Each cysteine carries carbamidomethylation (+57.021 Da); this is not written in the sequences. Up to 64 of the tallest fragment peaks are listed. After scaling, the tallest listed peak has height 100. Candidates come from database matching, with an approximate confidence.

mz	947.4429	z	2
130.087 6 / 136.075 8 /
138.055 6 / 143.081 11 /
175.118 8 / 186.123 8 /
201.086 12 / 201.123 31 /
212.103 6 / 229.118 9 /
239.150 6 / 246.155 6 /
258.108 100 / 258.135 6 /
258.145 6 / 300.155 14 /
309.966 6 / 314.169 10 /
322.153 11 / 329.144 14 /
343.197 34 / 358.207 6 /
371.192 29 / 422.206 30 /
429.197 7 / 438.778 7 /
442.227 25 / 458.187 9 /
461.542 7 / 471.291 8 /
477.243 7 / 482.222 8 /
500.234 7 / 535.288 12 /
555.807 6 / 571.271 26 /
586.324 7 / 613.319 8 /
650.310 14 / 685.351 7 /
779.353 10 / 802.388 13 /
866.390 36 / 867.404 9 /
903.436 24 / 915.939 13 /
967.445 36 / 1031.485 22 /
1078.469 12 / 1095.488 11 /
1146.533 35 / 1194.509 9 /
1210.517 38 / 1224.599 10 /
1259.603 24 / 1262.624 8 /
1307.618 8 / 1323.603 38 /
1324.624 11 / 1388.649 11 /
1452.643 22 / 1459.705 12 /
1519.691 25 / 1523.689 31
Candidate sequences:
* AADIAELDQTSEDLM[Oxidation]QK (prob. 99%)
Monoisotopic mass: 1892.8673 Da | Matched intensity: 70% | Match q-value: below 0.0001 | From protein: Microtubule-associated protein futsch,Electromotor neuron-associated protein 2 (MEDL_48354, A0A8S3TQ29) | Taxon: Mytilus edulis | Residues the ladder does not order: M15-K17
Assigned peaks: y3 +M[Oxidation]QK = 422.206; y4 +L = 535.288; y5 +D = 650.310; y6 +E = 779.353; y7 +S = 866.390; y8 +T = 967.445; y9 +Q = 1095.488; y10 +D = 1210.517; y11 +L = 1323.603; y12 +E = 1452.643; y13 +A = 1523.689; b2 +AA = 143.081; b3 +D = 258.108; b4 +I = 371.192; b5 +A = 442.227; b6 +E = 571.271; y1-NH3 = 130.087; y2-NH3 = 258.145; y3-CH4SO = 358.207; y4-CH4SO = 471.291; y7-CH4SO = 802.388; y8-CH4SO = 903.436; y9-NH3 = 1078.469; y11-CH4SO = 1259.603; y12-CH4SO = 1388.649; y15-H2O^2 = 867.404; a4 = 343.197; int. AE = 201.086; int. DI-CO = 201.123; int. DI = 229.118; int. ADI = 300.155; int. IAE = 314.169; int. DIAE = 429.197

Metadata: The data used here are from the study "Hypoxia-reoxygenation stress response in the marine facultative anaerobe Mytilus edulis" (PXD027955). The specimen is from Mytilus edulis. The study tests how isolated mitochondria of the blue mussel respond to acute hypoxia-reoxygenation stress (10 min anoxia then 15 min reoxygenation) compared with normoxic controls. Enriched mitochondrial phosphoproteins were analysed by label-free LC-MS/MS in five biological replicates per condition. Proteolysis was carried out with trypsin. Spectra were acquired on Q Exactive.